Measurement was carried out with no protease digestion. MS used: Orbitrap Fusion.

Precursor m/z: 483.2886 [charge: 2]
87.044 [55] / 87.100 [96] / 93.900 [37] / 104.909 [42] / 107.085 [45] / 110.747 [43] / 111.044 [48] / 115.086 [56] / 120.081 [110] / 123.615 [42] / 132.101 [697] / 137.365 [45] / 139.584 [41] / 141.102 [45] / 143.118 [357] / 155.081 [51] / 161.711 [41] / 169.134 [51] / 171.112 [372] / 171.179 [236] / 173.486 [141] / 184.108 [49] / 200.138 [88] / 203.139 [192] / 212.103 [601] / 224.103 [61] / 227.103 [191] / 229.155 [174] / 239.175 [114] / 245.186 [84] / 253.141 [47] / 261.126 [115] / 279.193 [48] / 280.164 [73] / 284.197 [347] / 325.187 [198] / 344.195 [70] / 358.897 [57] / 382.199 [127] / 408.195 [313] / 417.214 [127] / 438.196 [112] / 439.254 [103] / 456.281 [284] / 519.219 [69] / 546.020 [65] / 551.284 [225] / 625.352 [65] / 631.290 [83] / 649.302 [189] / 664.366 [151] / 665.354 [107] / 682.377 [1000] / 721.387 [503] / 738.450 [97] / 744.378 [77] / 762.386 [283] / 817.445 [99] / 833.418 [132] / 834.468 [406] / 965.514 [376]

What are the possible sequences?
1) GLLPEPNIL, 98%

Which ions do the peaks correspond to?
y1+ 132.101
y2+ 245.186
y4+ 456.281
y6+ 682.377
b2+ 171.112
b3+ 284.197
b7+ 721.387
b8+ 834.468
y4-NH3+ 439.254
y6-H2O+ 664.366
y6-NH3+ 665.354
b8-NH3+ 817.445
a2+ 143.118
int(PN-CO) 184.108
int(PN) 212.103
int(PE) 227.103
int(PNI) 325.187
int(PEPN) 438.196
int(PEPNI) 551.284

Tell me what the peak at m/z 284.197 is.
The m/z 284.197 peak is b3+, meaning the first 3 residues (GLL), charge 1+.

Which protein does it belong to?
Ribonucleoprotein PTB-binding 1 (RAVER1, Q8IY67), residues 323 to 331.

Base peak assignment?
At m/z 682.377: y6+, corresponding to the last 6 residues (PEPNIL), charge 1+.